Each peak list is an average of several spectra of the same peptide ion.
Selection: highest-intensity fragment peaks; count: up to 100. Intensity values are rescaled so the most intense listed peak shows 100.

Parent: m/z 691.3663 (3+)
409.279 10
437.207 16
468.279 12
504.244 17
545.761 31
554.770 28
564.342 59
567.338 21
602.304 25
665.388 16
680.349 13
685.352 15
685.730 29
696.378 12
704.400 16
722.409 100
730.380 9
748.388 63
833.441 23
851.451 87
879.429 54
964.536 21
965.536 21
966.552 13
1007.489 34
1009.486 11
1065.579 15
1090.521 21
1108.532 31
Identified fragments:
  564.342 y5
  665.388 y6
  722.409 y7
  851.451 y8
  964.536 y9
  1065.579 y10
  437.207 b4
  748.388 b7
  879.429 b8
  1007.489 b9
  504.244 b9^2
  1108.532 b10
  554.770 b10^2
  704.400 y7-18
  833.441 y8-18
  730.380 b7-18
  1090.521 b10-18
  545.761 b10-18^2
  602.304 b11-18^2
  685.352 prec-18^3
  409.279 int(PVLV)
  965.536 y9 iso1
  966.552 y9 iso2
Proposed peptide: DAIHPTLMQTLEGTPVLVH (99%)
Mods: none
Theoretical neutral mass: 2071.0772 Da
Share of listed intensity explained: 88%
Stretches of unproven order: D1-H4, P5-L7, P15-H19

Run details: Source organism: Zea mays. Note that fragmentation was by CID.